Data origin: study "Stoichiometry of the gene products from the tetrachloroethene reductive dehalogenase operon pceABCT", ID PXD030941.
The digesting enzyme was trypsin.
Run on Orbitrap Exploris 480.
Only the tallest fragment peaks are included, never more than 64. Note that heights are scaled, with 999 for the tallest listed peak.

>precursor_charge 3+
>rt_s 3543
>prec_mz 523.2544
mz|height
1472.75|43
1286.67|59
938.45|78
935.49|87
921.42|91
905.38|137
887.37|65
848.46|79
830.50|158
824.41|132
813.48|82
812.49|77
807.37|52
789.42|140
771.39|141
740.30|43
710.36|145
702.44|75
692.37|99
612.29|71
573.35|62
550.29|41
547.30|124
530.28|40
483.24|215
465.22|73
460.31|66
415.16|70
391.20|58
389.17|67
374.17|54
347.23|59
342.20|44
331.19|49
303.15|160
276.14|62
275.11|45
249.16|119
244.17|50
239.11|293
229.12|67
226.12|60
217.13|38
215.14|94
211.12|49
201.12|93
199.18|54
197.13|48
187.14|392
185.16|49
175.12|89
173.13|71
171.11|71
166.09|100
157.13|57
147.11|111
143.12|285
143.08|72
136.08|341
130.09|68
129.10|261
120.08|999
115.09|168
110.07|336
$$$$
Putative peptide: HTPFFNNYRPQF - high
Molecular formula: C75H98N20O18 | Mass error: +2.9 ppm | Bonds covered: 8 of 11 | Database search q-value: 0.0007 | Neutral mass: 1566.741 Da | Order not shown by the fragments: H1-T2, P3-F4, P10-Q11
Labelled peaks: 120.08 [immonium F], 136.08 [immonium Y], 110.07 [immonium H], 239.11 [b2], 483.24 [b4], 710.36 [y5], 824.41 [y6], 547.30 [y4], 166.09 [y1], 921.42 [y7-NH3], 938.45 [y7], 465.22 [b4-H2O], 612.29 [b5-H2O], 276.14 [y2-H2O], 226.12 [PQ internal], 391.20 [y3], 374.17 [y3-NH3], 807.37 [y6-NH3], 211.12 [a2], 530.28 [y4-NH3]